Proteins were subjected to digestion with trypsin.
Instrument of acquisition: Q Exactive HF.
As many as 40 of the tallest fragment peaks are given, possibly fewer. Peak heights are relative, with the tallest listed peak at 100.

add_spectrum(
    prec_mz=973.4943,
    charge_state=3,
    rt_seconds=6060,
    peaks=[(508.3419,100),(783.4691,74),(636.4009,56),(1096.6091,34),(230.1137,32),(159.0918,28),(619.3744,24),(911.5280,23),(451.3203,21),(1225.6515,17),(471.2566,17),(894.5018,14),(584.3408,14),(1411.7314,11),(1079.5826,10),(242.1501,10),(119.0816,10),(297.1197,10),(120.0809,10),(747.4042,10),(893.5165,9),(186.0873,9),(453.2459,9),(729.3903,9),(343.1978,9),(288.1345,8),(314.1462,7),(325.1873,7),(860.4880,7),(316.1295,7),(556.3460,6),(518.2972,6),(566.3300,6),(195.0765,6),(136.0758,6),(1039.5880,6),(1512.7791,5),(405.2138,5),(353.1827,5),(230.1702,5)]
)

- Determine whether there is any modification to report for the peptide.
  Yes, the following: carbamidomethylation on C12 and a TMTpro tag on K23.

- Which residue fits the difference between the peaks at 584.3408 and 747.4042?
  The gap equals 163.0634 and corresponds to tyrosine (Y), which has a residue mass of 163.0633.

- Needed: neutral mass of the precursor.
  Mass (neutral) 2917.461 Da, computed as (m/z − 1.00728) × 3.

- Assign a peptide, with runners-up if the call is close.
  TQLGAIYIDASC[Carbamidomethyl]LTWEGQQFQGK[TMTpro]
P(correct): 0.99
Not ruled out: none in contention

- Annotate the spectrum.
  451.32  y1
508.34  y2
636.40  y3
783.47  y4
911.53  y5
1039.59  y6
1096.61  y7
1225.65  y8
1411.73  y9
1512.78  y10
230.11  b2
343.20  b3
471.26  b5
584.34  b6
747.40  b7
860.49  b8
619.37  y3-NH3
894.50  y5-NH3
1079.58  y7-NH3
325.19  b3-H2O
453.25  b5-H2O
566.33  b6-H2O
729.39  b7-H2O
556.35  a6
186.09  int. GQ
242.15  int. QL
288.13  int. TW
314.15  int. GQQ
316.13  int. WE
405.21  int. GAIY
120.08  Imm-F
136.08  Imm-Y
159.09  Imm-W

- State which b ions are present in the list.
  b2, b3, b5, b6, b7 and b8.

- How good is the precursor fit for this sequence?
  That is an error of +0.2 ppm, since the calculated m/z is 973.4941.

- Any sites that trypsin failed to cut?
  There are none.

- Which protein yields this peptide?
  Nuclear transport factor 2 (Nutf2, P61972), residues 27 to 49.